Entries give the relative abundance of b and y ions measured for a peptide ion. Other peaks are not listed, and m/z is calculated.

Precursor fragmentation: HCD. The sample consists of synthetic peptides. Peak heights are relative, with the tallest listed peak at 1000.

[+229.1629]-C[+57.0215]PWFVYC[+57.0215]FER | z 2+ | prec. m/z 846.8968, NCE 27
175.1190;250 "y1"
304.1616;20 "y2"
390.2009;1000 "b1"
451.2299;20 "y3"
611.2606;30 "y4"
652.3000;60 "y9 2+"
673.3329;70 "b3"
774.3239;70 "y5"
820.4014;90 "b4"
873.3923;60 "y6"
919.4698;150 "b5"
1020.4608;60 "y7"
1082.5331;60 "b6"
1206.5400;30 "y8"
1242.5637;30 "b7"
1303.5929;480 "y9"
1389.6322;20 "b8"
1518.6748;50 "b9"

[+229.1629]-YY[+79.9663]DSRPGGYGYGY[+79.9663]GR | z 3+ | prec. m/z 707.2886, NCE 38
175.1190;130 "y1"
232.1404;30 "y2"
393.2336;70 "b1"
497.7153;170 "b5 2+"
532.1915;100 "y4"
563.7213;110 "y10 2+"
574.7524;20 "b7 2+"
603.2631;30 "b8 2+"
641.7719;30 "y11 2+"
684.7948;40 "b9 2+"
685.2879;1000 "y12 2+"
695.2549;90 "y5"
713.3055;70 "b10 2+"
742.8013;20 "y13 2+"
751.2902;570 "b3"
752.2763;320 "y6"
794.8372;50 "b11 2+"
823.3479;90 "b12 2+"
838.3221;40 "b4"
864.3162;20 "y14 2+"
915.3397;70 "y7"
944.8627;30 "b13 2+"
972.3611;70 "y8"
973.3735;100 "b14 2+"
994.4233;10 "b5"
1029.3826;80 "y9"
1126.4353;240 "y10"

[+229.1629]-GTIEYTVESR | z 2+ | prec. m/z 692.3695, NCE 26
175.1190;170 "y1"
262.1510;1000 "y2"
287.1917;80 "b1"
388.2393;90 "b2"
391.1936;40 "y3"
490.2620;30 "y4"
501.3234;80 "b3"
630.3660;240 "b4"
754.3730;180 "y6"
793.4293;150 "b5"
883.4156;100 "y7"
894.4770;180 "b6"
993.5454;170 "b7"
996.4996;70 "y8"
1097.5474;70 "y9"
1122.5880;660 "b8"
1209.6200;80 "b9"

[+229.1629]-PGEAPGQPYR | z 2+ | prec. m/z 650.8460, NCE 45
175.1190;910 "y1"
338.1823;50 "y2"
384.2444;160 "b2"
435.2350;360 "y3"
513.2870;1000 "b3"
584.3242;770 "b4"
681.3769;50 "b5"
717.3679;340 "y6"
738.3984;210 "b6"
788.4050;400 "y7"
866.4570;200 "b7"
917.4476;40 "y8"
974.4690;100 "y9"

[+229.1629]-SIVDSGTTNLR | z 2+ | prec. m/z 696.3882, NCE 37
175.1190;540 "y1"
288.2030;90 "y2"
317.2022;490 "b1"
402.2459;30 "y3"
430.2863;350 "b2"
503.2936;40 "y4"
529.3547;220 "b3"
604.3413;30 "y5"
644.3817;740 "b4"
661.3628;80 "y6"
731.4137;120 "b5"
748.3948;1000 "y7"
788.4351;200 "b6"
863.4218;200 "y8"
889.4828;150 "b7"
962.4902;270 "y9"
990.5305;80 "b8"
1075.5742;170 "y10"
1104.5735;180 "b9"